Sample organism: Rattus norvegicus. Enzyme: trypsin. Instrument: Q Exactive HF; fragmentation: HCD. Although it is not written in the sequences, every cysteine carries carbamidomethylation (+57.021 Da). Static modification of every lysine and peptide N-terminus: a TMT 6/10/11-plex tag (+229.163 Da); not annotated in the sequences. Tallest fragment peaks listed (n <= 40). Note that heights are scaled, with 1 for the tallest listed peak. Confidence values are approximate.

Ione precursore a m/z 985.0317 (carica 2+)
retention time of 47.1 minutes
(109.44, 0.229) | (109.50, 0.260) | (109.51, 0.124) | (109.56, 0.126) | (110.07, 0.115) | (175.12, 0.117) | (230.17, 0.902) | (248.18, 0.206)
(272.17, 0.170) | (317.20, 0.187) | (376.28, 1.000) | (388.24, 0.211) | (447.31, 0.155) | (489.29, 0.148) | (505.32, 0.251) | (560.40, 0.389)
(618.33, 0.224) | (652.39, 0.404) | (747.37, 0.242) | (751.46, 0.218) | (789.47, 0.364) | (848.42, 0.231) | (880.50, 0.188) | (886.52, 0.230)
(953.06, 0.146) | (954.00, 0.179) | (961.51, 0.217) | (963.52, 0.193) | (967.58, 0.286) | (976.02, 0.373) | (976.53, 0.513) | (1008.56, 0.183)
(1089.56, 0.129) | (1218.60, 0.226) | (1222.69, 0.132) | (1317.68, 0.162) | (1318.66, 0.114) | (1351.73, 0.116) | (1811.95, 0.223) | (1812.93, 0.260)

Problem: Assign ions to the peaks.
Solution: cleaved tag 230.17 | b1 317.20 | y1 376.28 | b2 388.24 | b3 489.29 | y2 505.32 | b4 618.33 | y3 652.39 | b5 747.37 | y4 751.46 | b6 848.42 | y5 880.50 | b7 961.51 | parent-H2O 2+ 976.02 | parent-NH3 2+ 976.53 | y6 1008.56 | b8 1089.56 | b9 1218.60 | y8 1222.69 | b10 1317.68 | y9 1351.73

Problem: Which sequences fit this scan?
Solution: SATEETLQEVFEK, 99%

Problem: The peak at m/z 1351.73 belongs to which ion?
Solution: m/z 1351.73 is due to y9, that is, the last 9 residues (ETLQEVFEK), charge 1+.